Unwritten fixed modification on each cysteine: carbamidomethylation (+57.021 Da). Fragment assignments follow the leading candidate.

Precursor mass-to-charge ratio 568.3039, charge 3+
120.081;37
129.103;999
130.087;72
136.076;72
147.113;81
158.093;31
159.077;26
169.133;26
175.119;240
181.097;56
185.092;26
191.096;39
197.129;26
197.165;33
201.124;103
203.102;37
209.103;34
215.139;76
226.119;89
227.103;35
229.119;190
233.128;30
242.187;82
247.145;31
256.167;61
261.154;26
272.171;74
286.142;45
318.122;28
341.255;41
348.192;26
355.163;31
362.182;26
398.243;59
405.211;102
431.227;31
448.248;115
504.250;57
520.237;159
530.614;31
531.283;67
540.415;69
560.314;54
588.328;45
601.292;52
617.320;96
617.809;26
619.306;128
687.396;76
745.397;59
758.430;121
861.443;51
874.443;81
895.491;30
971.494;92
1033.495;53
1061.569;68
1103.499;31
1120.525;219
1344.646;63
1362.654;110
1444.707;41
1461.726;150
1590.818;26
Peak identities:
147.11 y1
261.15 y2
348.19 y3
405.21 y4
520.24 y5
619.31 y6
861.44 y8
431.23 y8²⁺
1033.50 y10
1120.53 y11
1362.65 y13
1461.73 y14
530.61 y15³⁺
242.19 b2
341.26 b3
129.10 y1-H2O
130.09 y1-NH3
601.29 y6-H2O
1103.50 y11-NH3
1344.65 y13-H2O
1444.71 y14-NH3
Top candidate: IKVELSGDNKVDGSNK (99%)
PTMs: none
Elemental formula: C71H123N21O27
Calculated mass: 1701.8897 Da
Explained intensity: 49%
From protein: ATP-dependent zinc metalloprotease FtsH (ftsH1, A0ABY3Z1S7)
Residues: 64-79
Taxon: Streptomyces rimosus
Order taken from the database: E4-L5, G7-D8, N9-K10

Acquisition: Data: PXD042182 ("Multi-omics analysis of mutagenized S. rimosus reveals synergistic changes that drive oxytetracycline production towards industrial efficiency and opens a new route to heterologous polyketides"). Species: Streptomyces rimosus subsp. rimosus. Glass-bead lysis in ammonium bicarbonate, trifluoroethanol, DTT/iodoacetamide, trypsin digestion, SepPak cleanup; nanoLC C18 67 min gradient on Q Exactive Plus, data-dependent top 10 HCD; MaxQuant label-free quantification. Sample conditions: material: cells. Protease for the digest: trypsin. Fragments with a clear isotope pattern were recalculated as singly charged ions.